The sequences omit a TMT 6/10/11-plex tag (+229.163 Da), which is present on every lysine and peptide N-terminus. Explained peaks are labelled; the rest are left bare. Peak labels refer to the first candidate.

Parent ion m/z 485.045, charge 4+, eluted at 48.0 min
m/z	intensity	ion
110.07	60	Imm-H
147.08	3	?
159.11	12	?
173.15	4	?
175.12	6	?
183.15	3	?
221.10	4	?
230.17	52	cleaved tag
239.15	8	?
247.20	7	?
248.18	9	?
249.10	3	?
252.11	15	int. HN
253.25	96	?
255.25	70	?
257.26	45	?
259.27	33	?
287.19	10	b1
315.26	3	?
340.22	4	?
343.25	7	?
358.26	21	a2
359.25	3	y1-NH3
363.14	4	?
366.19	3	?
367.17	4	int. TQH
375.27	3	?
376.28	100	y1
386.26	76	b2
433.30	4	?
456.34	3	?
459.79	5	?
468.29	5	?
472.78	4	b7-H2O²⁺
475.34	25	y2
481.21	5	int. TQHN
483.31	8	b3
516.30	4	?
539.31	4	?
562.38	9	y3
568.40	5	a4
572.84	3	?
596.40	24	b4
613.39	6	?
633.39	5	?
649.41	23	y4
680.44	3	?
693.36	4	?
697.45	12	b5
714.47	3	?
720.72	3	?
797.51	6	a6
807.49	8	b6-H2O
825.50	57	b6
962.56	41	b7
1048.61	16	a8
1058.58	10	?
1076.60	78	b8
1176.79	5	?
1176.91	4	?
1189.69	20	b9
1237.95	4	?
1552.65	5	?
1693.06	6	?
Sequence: GVPLTQHNLVSSVK
Confidence in the match: very strong
Mods: only the fixed ones; Elemental formula: C81[13C]8H151N21[15N]2O24; Monoisotopic mass: 1936.1511 Da; Intensity explained: 62%; Organism: Pisum sativum; Neutral mass: 1936.151 Da

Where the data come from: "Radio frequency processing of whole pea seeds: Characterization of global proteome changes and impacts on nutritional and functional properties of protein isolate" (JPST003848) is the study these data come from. Sample source (organism): Lathyrus oleraceus subsp. oleraceus. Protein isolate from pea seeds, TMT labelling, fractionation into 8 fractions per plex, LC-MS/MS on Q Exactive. Conditions of this sample: material: seed protein isolate. Enzyme: trypsin. Analysis was carried out on Q Exactive.